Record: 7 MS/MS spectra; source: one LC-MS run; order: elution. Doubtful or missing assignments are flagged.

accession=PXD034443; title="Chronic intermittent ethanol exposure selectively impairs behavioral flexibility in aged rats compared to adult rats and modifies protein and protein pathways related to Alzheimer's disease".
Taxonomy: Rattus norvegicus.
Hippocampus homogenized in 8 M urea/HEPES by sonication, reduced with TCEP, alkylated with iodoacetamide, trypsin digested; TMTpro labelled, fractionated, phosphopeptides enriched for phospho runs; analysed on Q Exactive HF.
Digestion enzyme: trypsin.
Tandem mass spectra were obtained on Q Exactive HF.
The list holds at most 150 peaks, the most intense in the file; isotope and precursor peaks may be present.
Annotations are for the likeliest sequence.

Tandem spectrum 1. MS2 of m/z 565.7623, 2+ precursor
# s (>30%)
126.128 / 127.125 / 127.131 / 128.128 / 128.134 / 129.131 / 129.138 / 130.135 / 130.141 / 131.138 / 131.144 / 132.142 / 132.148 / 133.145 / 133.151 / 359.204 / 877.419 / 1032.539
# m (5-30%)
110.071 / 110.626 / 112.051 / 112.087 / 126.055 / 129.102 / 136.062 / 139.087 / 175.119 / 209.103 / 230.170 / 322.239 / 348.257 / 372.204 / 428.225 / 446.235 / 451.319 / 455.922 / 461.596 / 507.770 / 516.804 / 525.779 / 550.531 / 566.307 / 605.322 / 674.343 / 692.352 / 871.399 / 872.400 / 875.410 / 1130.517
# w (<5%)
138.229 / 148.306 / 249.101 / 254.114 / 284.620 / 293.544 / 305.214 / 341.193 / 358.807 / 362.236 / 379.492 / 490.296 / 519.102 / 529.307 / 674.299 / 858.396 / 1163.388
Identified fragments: y1 +R (175.12), y3 +PS (359.20), b1 +[TMTpro]-G (362.24), b2 +Q (490.30), b3 +D (605.32), y3-H2O (341.19), y4-H3PO4 (428.23), b4-H3PO4 (674.34), precursor (1130.52), immonium R-NH3 (112.09), tag ion (305.21), tag reporter (126.13), tag reporter (127.13), tag reporter (127.13), tag reporter (128.13), tag reporter (128.13), tag reporter (129.13), tag reporter (129.14), tag reporter (130.14), tag reporter (130.14), tag reporter (131.14), tag reporter (131.14), tag reporter (132.14), tag reporter (132.15), tag reporter (133.15), tag reporter (133.15)
Top hit: [TMTpro]-GQDS[Phospho]PSR
Reliability: 0.95
Precursor error: +1.0 ppm

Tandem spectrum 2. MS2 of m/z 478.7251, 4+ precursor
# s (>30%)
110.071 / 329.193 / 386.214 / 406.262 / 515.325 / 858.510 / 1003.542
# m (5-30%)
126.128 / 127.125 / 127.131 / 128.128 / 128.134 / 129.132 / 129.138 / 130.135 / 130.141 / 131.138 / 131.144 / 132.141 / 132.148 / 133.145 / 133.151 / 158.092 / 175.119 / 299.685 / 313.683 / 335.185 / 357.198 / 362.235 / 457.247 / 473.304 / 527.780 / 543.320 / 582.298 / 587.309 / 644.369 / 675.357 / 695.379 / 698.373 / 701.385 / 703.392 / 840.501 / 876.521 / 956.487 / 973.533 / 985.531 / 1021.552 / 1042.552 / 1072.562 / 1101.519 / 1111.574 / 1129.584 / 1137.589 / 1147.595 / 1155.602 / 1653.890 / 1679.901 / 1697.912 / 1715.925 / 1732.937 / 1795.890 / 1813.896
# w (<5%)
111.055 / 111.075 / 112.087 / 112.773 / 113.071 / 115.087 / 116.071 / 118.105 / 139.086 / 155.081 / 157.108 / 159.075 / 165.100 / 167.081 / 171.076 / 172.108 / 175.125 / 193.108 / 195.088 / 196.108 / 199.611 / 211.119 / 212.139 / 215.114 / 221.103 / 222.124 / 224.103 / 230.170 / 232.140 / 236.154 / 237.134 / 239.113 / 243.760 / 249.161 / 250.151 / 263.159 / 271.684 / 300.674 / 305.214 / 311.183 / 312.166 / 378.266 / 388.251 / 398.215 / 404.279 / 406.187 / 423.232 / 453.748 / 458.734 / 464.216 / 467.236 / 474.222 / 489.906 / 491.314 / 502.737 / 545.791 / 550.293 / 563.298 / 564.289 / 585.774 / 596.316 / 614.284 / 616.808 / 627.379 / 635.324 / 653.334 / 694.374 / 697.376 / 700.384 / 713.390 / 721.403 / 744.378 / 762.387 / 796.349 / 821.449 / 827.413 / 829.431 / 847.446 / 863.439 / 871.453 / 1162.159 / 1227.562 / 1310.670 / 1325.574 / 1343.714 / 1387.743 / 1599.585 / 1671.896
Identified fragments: y1 +R (175.12), y2 +G (232.14), y3 +P (329.19), y3 2+ (165.10), y9 2+ (502.74), y10 +P (1101.52), b1 +[TMTpro]-T (406.26), b2 +H (543.32), b3 +T (644.37), b4 2+ +S[Phospho] (406.19), b8 2+ (616.81), y1-H2O (157.11), y1-NH3 (158.09), y2-NH3 (215.11), y3-H2O (311.18), y3-NH3 (312.17), y4-H3PO4 (398.22), y4-H3PO4 2+ (199.61), y6-H3PO4 (582.30), y7-H3PO4 (653.33), y9-H3PO4 2+ (453.75), y10-H3PO4 (1003.54), y11-H3PO4 2+ (585.77), b2-H2O 2+ (263.16), b3-H2O 2+ (313.68), b4-H3PO4 (713.39), b4-H3PO4 2+ (357.20), a1 (378.27), a2 (515.33), precursor-H2O 4+ (474.22), immonium H (110.07), immonium R-NH3 (112.09), tag ion (305.21), tag reporter (126.13), tag reporter (127.13), tag reporter (127.13), tag reporter (128.13), tag reporter (128.13), tag reporter (129.13), tag reporter (129.14), tag reporter (130.14), tag reporter (130.14), tag reporter (131.14), tag reporter (131.14), tag reporter (132.14), tag reporter (132.15), tag reporter (133.15), tag reporter (133.15), immonium H iso1 (111.08)
Top hit: [TMTpro]-THTS[Phospho]PPRAPSS[Phospho]PGR
Reliability: 0.85
Runners-up: [TMTpro]-THTS[Phospho]PPRAPS[Phospho]SPGR - 0.10
Same sequence; the site is what is uncertain.
Precursor error: -0.7 ppm | Species: Rattus norvegicus

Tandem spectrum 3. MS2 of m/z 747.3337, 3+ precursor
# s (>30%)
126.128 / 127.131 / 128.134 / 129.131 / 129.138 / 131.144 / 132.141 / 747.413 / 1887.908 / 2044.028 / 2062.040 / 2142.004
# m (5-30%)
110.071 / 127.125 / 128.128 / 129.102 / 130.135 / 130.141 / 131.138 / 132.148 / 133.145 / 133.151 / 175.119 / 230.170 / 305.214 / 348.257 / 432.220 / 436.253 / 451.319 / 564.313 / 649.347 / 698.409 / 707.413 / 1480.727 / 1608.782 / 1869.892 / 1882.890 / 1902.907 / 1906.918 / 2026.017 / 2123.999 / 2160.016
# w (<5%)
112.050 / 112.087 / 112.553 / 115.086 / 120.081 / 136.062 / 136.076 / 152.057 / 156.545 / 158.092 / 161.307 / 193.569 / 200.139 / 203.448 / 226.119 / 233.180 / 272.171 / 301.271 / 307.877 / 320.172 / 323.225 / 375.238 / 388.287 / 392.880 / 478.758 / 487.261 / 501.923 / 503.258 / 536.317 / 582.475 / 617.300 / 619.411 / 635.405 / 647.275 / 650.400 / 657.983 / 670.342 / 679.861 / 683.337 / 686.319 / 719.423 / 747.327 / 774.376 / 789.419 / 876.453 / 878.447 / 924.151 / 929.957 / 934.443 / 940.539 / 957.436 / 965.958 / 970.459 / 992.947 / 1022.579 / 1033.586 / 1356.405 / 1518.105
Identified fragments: y1 +R (175.12), y4 +GAE (432.22), y5 +A (503.26), y6 +N (617.30), b1 +[TMTpro]-M (436.25), b2 +Q (564.31), b4 +PQ (789.42), b5 +S (876.45), y1-NH3 (158.09), y7-H3PO4 (686.32), b10-H3PO4 2+ (679.86), a2 (536.32), immonium R-NH3 (112.09), tag ion (305.21), tag reporter (126.13), tag reporter (127.13), tag reporter (127.13), tag reporter (128.13), tag reporter (128.13), tag reporter (129.13), tag reporter (129.14), tag reporter (130.14), tag reporter (130.14), tag reporter (131.14), tag reporter (131.14), tag reporter (132.14), tag reporter (132.15), tag reporter (133.15), tag reporter (133.15)
Top hit: [TMTpro]-MQPQSS[Phospho]GSLRS[Phospho]NAGAER
Reliability: 0.45
Runners-up: [TMTpro]-MQPQSSGS[Phospho]LRS[Phospho]NAGAER - 0.25; [TMTpro]-MQPQSS[Phospho]GS[Phospho]LRSNAGAER - 0.10; [TMTpro]-MQPQS[Phospho]SGSLRS[Phospho]NAGAER - 0.05
Same sequence; the site is what is uncertain.

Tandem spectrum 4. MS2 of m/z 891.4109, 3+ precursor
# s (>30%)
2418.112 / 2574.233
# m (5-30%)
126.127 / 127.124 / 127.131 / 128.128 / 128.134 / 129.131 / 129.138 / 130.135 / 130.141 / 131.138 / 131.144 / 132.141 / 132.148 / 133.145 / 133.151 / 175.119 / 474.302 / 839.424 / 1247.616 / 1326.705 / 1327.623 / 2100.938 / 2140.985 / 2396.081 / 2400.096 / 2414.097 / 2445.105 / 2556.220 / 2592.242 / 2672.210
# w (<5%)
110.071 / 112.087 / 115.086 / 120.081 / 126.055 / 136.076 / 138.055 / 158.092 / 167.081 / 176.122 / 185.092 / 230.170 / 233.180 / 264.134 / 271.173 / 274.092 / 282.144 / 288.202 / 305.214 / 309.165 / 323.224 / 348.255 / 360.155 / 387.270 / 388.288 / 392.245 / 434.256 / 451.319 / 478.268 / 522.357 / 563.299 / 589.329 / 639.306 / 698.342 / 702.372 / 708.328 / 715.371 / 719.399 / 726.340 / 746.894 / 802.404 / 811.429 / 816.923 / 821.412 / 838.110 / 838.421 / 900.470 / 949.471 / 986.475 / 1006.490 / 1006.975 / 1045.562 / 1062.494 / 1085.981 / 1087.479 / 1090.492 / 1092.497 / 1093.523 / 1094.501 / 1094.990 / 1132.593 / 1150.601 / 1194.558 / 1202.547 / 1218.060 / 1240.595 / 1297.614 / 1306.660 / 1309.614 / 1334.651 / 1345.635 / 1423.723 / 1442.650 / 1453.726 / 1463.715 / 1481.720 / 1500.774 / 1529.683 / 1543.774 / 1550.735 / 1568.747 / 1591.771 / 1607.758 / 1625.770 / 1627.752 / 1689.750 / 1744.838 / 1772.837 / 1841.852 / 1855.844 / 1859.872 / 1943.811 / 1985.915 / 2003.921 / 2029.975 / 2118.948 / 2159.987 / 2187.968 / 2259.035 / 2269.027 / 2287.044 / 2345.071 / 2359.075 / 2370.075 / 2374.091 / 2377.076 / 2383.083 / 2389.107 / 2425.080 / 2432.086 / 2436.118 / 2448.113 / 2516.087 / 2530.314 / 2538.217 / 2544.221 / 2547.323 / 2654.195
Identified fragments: y1 +R (175.12), y2 +L (288.20), y3 +V (387.27), y4 +S (474.30), y5 +D (589.33), b1 +[TMTpro]-E (434.26), b2 +E (563.30), b3 +R (719.40), b6 +PTQ (1045.56), b7 +S (1132.59), b8 +D (1247.62), b9 +S (1334.65), b10 +F (1481.72), b11 +S (1568.75), b12 +G (1625.77), b13 +F (1772.84), b14 +S (1859.87), y1-NH3 (158.09), y2-NH3 (271.17), y7-H3PO4 (715.37), y8-H3PO4 (802.40), y9-H3PO4 (949.47), y10-H3PO4 (1006.49), y11-H3PO4 (1093.52), y12-H3PO4 (1240.60), y13-H3PO4 (1327.62), y14-H3PO4 (1442.65), y15-H3PO4 (1529.68), y18-H3PO4 (1855.84), y20-H3PO4 (2140.99), b3-NH3 (702.37), b5-NH3 (900.47), b10-H2O (1463.72), b11-H2O (1550.74), b12-H2O (1607.76), b14-H2O (1841.85), b16-H3PO4 (1985.92), b17-H3PO4 (2100.94), b18-H3PO4 (2187.97), b19-H3PO4 (2287.04), a9 (1306.66), a10 (1453.73), a13 (1744.84), precursor (2672.21), immonium R-NH3 (112.09), immonium F (120.08), tag ion (305.21), tag reporter (126.13), tag reporter (127.12), tag reporter (127.13), tag reporter (128.13), tag reporter (128.13), tag reporter (129.13), tag reporter (129.14), tag reporter (130.14), tag reporter (130.14), tag reporter (131.14), tag reporter (131.14), tag reporter (132.14), tag reporter (132.15), tag reporter (133.15), tag reporter (133.15), y1 iso1 (176.12)
Top hit: [TMTpro]-EERPTQSDSFSGFSGS[Phospho]DSVLR
Reliability: 0.90
Runners-up: [TMTpro]-EERPTQSDSFSGFS[Phospho]GSDSVLR - 0.10
Same sequence; the site is what is uncertain.
Precursor error: +0.8 ppm | Species: Rattus norvegicus

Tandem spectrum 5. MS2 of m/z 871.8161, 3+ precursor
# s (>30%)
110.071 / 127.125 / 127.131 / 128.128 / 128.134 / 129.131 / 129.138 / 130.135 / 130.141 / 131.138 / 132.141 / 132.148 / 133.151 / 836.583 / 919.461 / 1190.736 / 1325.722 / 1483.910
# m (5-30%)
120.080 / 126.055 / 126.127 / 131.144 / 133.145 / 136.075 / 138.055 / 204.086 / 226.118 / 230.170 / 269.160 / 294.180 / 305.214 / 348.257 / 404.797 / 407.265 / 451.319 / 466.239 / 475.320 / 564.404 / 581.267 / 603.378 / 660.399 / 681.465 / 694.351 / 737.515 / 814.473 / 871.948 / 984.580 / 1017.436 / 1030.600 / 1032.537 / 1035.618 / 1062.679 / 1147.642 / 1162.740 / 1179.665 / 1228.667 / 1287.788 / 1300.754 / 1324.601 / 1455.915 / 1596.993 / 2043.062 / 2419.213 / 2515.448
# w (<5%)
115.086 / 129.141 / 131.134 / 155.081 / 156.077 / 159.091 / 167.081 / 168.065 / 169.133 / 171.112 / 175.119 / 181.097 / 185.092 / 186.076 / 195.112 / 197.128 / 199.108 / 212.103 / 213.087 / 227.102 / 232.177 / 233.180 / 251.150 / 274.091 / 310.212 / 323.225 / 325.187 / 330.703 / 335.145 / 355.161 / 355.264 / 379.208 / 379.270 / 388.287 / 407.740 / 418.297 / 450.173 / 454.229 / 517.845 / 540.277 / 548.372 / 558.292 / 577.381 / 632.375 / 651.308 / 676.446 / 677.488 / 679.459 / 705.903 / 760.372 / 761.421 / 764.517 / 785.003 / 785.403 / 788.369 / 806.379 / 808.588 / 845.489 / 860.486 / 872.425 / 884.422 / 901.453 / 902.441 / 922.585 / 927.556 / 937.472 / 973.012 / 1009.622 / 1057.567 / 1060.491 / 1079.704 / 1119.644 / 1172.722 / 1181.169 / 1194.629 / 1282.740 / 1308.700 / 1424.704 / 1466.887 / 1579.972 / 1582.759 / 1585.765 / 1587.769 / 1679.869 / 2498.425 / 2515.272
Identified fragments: y2 +HL (269.16), y8 (1017.44), b1 +[TMTpro]-K[TMTpro] (737.52), b2 +V (836.58), b4 +PE (1062.68), b5 +Q (1190.74), b6 +P (1287.79), b8 +PV (1483.91), b9 +L (1596.99), y2-H2O (251.15), y3-H2O (379.21), y4-H3PO4 (466.24), y5-H3PO4 (581.27), y6-H3PO4 (694.35), y8-H3PO4 (919.46), y9-H3PO4 (1032.54), y11-H3PO4 (1228.67), y12-H3PO4 (1325.72), y15-H3PO4 (1679.87), b5-H2O (1172.72), b8-NH3 (1466.89), b9-NH3 (1579.97), a2 (808.59), a5 (1162.74), a8 (1455.92), internal VP-CO (169.13), internal PP (195.11), internal VP (197.13), internal PE-CO (199.11), internal QP (226.12), internal PE (227.10), internal PPV (294.18), internal PVL (310.21), internal PEQ (355.16), internal PPVL (407.27), internal VPEQ (454.23), internal PPVLPQ (632.38), immonium H (110.07), tag ion (305.21), tag reporter (126.13), tag reporter (127.13), tag reporter (127.13), tag reporter (128.13), tag reporter (128.13), tag reporter (129.13), tag reporter (129.14), tag reporter (129.14), tag reporter (130.14), tag reporter (130.14), tag reporter (131.13), tag reporter (131.14), tag reporter (131.14), tag reporter (132.14), tag reporter (132.15), tag reporter (133.15), tag reporter (133.15)
Top hit: [TMTpro]-K[TMTpro]VPEQPPVLPQLDS[Phospho]QHL
Reliability: 0.99
Precursor error: +1.5 ppm | Species: Rattus norvegicus

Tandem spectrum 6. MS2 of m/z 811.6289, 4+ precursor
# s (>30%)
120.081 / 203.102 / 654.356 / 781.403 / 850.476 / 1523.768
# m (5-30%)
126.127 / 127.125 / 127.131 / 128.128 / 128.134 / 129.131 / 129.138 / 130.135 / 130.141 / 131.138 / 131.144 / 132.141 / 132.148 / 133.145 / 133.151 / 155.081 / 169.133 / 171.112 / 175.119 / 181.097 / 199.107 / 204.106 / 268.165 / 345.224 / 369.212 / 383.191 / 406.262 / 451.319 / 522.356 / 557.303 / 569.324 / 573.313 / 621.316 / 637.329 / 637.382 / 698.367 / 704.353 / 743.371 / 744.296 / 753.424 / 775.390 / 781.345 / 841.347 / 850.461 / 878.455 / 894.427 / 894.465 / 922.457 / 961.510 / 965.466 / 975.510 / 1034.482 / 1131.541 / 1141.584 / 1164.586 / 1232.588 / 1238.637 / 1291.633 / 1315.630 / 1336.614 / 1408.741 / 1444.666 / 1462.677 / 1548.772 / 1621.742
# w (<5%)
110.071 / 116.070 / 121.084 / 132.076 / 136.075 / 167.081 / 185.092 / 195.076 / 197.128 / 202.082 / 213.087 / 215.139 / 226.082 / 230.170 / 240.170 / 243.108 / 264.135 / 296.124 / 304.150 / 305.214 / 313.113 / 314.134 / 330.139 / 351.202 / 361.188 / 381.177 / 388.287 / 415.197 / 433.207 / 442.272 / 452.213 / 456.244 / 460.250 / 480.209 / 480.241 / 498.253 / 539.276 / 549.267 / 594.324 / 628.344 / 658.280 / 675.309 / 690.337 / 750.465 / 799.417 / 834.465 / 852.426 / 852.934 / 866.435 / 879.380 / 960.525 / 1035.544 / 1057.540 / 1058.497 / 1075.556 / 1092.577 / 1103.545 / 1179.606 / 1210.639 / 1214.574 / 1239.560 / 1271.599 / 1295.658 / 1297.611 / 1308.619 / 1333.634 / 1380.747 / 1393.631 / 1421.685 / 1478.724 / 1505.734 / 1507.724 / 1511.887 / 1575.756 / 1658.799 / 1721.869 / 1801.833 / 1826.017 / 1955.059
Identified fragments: y1 +R (175.12), y3 +AV (345.22), y4 +D (460.25), y5 +P (557.30), y6 +P (654.36), y7 +V (753.42), y8 +P (850.48), y10 +NQ (1092.58), y11 +S (1179.61), b1 +[TMTpro]-T (406.26), b2 +Y (569.32), b3 +E (698.37), b4 +T[Phospho] (879.38), y6-NH3 (637.33), y9-H2O (960.53), y9-NH3 (961.51), y10-NH3 (1075.56), b4-H3PO4 (781.40), b5-H3PO4 (878.46), b6-H3PO4 (975.51), b8-H3PO4 (1239.56), b9-H3PO4 (1336.61), b10-H3PO4 (1393.63), b12-H3PO4 (1621.74), internal PG (155.08), internal PV-CO (169.13), internal GL (171.11), internal PT-H2O (181.10), internal DP-CO (185.09), internal PV (197.13), internal PT (199.11), internal SN (202.08), internal DP (213.09), internal NQ (243.11), internal PGL (268.17), internal DPT-H2O (296.12), internal DPT (314.13), internal SNQ (330.14), internal PPDA (381.18), internal PGLD (383.19), internal PTFS (433.21), internal PGLDP (480.24), internal PTFSNQ (675.31), immonium F (120.08), immonium Y (136.08), tag ion (305.21), tag reporter (126.13), tag reporter (127.13), tag reporter (127.13), tag reporter (128.13), tag reporter (128.13), tag reporter (129.13), tag reporter (129.14), tag reporter (130.14), tag reporter (130.14), tag reporter (131.14), tag reporter (131.14), tag reporter (132.14), tag reporter (132.15), tag reporter (133.15), tag reporter (133.15), immonium F iso1 (121.08)
Top hit: [TMTpro]-TYET[Phospho]PPPS[Phospho]PGLDPTFSNQPVPPDAVR
Reliability: 0.99
Precursor error: -1.0 ppm
Probable second peptide in the scan: [TMTpro]-HMMAFIEQEANEK[TMTpro]AEEIDAK[TMTpro], 4+, precursor 812.43. Ions: y1 (451.32), y2 (522.36), b2 (573.31), y3 (637.38), b3 (704.35), y4 (750.47), b4 (775.39), b5 (922.46), b6 (1035.54), b7 (1164.59), b9 (1421.69), y8 (1511.89), y11 (1826.02), y12 (1955.06)

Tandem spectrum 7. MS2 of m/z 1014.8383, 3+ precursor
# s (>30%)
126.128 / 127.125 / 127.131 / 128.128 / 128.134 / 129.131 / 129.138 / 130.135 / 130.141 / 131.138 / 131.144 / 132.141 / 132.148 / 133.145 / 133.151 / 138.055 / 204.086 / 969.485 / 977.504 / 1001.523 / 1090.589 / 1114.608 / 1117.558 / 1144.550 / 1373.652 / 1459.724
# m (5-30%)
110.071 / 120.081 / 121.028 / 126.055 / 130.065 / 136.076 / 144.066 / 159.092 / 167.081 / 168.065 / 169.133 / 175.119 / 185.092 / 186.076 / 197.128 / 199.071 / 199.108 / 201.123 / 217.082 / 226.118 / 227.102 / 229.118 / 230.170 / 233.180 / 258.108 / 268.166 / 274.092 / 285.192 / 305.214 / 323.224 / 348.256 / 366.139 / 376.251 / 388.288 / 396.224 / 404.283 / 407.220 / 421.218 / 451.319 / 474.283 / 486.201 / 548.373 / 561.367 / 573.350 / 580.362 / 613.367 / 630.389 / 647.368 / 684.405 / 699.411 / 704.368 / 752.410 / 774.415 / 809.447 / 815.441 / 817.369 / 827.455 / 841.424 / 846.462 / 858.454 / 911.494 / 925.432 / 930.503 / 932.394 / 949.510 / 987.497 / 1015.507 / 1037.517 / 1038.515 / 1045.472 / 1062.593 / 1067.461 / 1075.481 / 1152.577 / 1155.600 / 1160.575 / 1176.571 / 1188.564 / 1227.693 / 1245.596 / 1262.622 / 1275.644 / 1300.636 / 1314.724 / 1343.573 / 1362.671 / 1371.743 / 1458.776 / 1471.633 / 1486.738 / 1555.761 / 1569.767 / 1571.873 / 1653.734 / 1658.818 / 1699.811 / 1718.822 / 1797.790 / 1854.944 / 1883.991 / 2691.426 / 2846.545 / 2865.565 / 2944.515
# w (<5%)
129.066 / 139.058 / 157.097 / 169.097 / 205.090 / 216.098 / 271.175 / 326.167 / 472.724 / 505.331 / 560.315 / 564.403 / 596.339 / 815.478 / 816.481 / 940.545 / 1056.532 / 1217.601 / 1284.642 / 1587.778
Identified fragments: y1 +R (175.12), y5 (613.37), y6 +A (684.41), y7 +M (815.44), y8 +W (1001.52), y9 +L (1114.61), y10 +I (1227.69), y11 +S (1314.72), y12 +G (1371.74), y13 +S (1458.78), y14 +L (1571.87), b6 (1067.46), b8 +FE (1343.57), b9 +Q (1471.63), y2-NH3 (271.18), y5-NH3 (596.34), b2-H3PO4 (560.32), b4-H3PO4 (704.37), b5-H3PO4 (841.42), b5-H3PO4 2+ (421.22), b6-H3PO4 (969.49), b8-H3PO4 (1245.60), b9-H3PO4 (1373.65), b10-H3PO4 (1486.74), b11-H2O (1653.73), b13-H2O (1797.79), immonium H (110.07), immonium F (120.08), immonium W (159.09), tag ion (305.21), tag reporter (126.13), tag reporter (127.13), tag reporter (127.13), tag reporter (128.13), tag reporter (128.13), tag reporter (129.13), tag reporter (129.14), tag reporter (130.14), tag reporter (130.14), tag reporter (131.14), tag reporter (131.14), tag reporter (132.14), tag reporter (132.15), tag reporter (133.15), tag reporter (133.15)
Top hit: [TMTpro]-WS[Phospho]GSHQFEQLSGSILWMAPEVIR
Reliability: 0.60
Runners-up: [TMTpro]-WSGS[Phospho]HQFEQLSGSILWMAPEVIR - 0.35
Same sequence; the site is what is uncertain.